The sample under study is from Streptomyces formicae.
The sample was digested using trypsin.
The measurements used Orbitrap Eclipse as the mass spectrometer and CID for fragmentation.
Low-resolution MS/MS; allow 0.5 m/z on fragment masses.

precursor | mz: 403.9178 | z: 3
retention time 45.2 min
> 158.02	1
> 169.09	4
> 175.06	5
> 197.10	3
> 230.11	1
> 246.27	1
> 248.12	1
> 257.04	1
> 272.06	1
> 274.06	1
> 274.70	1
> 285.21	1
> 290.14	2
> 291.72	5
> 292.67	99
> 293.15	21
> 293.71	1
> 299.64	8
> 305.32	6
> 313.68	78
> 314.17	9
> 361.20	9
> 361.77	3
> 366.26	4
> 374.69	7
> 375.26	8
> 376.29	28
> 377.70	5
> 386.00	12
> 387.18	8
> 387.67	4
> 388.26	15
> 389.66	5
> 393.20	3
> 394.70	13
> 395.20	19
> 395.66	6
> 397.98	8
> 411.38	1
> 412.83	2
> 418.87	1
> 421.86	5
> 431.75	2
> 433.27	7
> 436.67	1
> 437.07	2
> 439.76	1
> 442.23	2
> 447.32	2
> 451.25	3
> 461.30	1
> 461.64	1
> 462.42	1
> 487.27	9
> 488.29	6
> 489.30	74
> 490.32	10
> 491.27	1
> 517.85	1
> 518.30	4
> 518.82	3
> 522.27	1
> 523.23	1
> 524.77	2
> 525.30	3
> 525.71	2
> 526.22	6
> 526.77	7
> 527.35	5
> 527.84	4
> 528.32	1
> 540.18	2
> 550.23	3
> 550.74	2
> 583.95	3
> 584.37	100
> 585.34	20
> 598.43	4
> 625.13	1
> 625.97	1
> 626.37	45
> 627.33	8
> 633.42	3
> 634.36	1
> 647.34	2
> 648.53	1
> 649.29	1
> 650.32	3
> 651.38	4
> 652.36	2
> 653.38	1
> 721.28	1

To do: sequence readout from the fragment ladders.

In neutral form, the 3+ precursor at m/z 403.9178 has a mass of 1208.732 Da.

Start at 19.018 (water plus a proton) and follow the y series from the C-terminus:
y1 175.06: +156.04 = R
y3 388.26: +213.20 = a gap that could be G + R, or N + V
y4 487.27: +99.01 = V
y5 584.37: +97.10 = P
Subtract the last y ion from the whole peptide (MH+): 625.37 = an unassigned stretch

b series from the N-terminal end, starting value H+ (1.007):
b1 376.29: +375.28 = A with the terminal +304.21
b2 489.30: +113.01 = L/I
b3 626.37: +137.07 = H

These steps get as far as (+304.21)-ALHPV<gap 213.20>R, leaving the gaps open. Mass does not tell L from I, so L stands for either.

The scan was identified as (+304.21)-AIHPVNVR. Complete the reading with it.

NV weighs 213.111, for the gap of 213.20.
The peptide's calculated mass is 1208.731 Da.

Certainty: 0.99
Peak identities: y1 at 175.06; y3 at 388.26; y4 at 487.27; y5 at 584.37; y5++ at 292.67; y6++ at 361.20; b1 at 376.29; b2 at 489.30; b3 at 626.37; b3++ at 313.68; b7++ at 518.30; a3 at 598.43; parent-H2O+++ at 397.98; b2 iso1 at 490.32; y5 iso1 at 585.34; b3 iso1 at 627.33